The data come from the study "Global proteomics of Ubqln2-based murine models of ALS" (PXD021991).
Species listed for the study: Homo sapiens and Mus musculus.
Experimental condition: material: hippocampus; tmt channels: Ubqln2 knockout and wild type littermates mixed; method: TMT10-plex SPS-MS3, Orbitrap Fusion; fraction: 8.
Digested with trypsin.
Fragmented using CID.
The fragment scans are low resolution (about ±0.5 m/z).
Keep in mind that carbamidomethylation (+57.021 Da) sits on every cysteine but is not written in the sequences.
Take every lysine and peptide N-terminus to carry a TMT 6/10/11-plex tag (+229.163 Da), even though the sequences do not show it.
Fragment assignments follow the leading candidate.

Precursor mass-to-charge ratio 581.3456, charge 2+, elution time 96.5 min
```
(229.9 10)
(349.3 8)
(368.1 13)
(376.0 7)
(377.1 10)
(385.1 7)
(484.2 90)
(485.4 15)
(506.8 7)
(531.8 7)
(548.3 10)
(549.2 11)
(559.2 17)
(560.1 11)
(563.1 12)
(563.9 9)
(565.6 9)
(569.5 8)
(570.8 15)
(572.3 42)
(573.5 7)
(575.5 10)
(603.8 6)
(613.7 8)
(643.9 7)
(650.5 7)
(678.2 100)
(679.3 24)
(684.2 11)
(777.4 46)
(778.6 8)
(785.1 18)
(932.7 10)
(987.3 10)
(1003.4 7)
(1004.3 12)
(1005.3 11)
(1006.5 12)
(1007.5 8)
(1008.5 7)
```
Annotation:
385.1: y3+
484.2: y4+
684.2: y6+
377.1: b1+
549.2: b3+
678.2: b4+
777.4: b5+
987.3: b7+
368.1: y3-NH3+
572.3: precursor-H2O++
679.3: b4+ M+1
Matches: {"FTAEVPIR": 0.99}
Mods: only the fixed ones
Chemical formula: C51[13C]4H89N12[15N]O14
Calculated mass: 1160.6756 Da
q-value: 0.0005
Protein: Autophagy-related protein 2 homolog B (Atg2b, Q80XK6)
Organism: Mus musculus
Observed mass: 1160.677 Da